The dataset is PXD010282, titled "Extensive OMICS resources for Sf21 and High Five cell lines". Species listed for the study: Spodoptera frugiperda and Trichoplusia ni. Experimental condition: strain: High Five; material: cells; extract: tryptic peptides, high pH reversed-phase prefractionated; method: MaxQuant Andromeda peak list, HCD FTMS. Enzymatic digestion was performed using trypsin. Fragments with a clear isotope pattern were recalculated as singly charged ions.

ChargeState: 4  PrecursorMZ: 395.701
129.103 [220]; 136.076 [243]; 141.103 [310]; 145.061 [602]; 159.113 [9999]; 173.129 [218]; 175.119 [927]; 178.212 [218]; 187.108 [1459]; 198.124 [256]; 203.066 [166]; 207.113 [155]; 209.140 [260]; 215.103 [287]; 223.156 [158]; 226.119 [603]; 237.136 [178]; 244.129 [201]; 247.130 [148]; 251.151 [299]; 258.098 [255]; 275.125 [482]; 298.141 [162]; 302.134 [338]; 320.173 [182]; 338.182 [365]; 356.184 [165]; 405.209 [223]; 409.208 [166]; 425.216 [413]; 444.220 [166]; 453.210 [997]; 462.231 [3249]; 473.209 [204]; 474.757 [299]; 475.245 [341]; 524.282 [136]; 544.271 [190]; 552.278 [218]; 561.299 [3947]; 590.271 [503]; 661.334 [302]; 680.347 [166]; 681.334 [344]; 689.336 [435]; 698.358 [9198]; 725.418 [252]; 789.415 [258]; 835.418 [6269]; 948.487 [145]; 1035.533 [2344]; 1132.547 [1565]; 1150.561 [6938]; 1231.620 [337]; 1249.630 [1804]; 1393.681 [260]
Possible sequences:
  SVGSVDSLHHVGTER 99%
Molecular formula: C65H106N22O24; Intensity explained: 92%; Backbone bonds with an ion: 12 of 14; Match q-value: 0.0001; From protein: CLIP-associating protein isoform X1 (LOC113500354, A0A7E5W8E6); Location: 570-584; Precursor neutral mass: 1578.775 Da
Assigned peaks: y1 175.119 | y3 405.209 | y4 462.231 | y5 561.299 | y6 698.358 | y7 835.418 | y8++ 474.757 | y9 1035.533 | y10 1150.561 | y11 1249.630 | y13 1393.681 | b2 187.108 | b3 244.129 | y4-H2O 444.220 | y5-NH3 544.271 | y6-H2O 680.347 | y6-NH3 681.334 | y7-H2O++ 409.208 | y10-H2O 1132.547 | y11-H2O 1231.620 | b3-H2O 226.119 | a2 159.113 | int(GS) 145.061 | int(DS) 203.066 | int(HV-CO) 209.140 | int(VD) 215.103 | int(LH-CO) 223.156 | int(HV) 237.136 | int(HH-CO) 247.130 | int(LH) 251.151 | int(HH) 275.125 | int(SVD) 302.134 | int(SLH-H2O) 320.173 | int(SLH) 338.182 | int(DSLH) 453.210 | int(SLHH) 475.245